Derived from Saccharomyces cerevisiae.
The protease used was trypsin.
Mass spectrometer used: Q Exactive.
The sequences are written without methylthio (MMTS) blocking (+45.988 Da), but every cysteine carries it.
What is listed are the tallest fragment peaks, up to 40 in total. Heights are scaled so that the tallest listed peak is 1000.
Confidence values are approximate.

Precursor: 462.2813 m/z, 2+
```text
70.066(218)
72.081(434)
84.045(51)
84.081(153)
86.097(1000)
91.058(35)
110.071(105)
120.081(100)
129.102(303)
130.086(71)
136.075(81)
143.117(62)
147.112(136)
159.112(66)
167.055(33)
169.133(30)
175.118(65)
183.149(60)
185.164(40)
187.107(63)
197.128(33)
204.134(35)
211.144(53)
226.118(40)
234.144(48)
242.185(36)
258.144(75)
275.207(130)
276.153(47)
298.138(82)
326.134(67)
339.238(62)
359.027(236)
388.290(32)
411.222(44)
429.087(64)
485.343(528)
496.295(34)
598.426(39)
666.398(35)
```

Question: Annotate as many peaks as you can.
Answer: 147.112 y1 +K | 275.207 y2 +K | 388.290 y3 +L | 485.343 y4 +P | 598.426 y5 +I | 326.134 b3 +[Gln->pyro-Glu]-QDV | 129.102 y1-18 | 130.086 y1-17 | 84.045 a1 | 298.138 a3 | 183.149 int(IP-28) | 211.144 int(IP) | 242.185 int(LK) | 339.238 int(PLK) | 70.066 imm P | 72.081 imm V | 84.081 imm K-17 | 86.097 imm L/I

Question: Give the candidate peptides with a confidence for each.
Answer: [Gln->pyro-Glu]-QDVIPLKK
Match confidence: 0.99

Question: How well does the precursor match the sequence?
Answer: Theory gives m/z 462.2817; the error is then -0.8 ppm.

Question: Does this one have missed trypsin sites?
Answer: Count: 1. Location: after K7.

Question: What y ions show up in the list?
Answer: y1, y2, y3, y4 and y5.

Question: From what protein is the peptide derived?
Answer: Dehydrodolichyl diphosphate synthase complex subunit NUS1 (NUS1, Q12063), residues 144 to 151.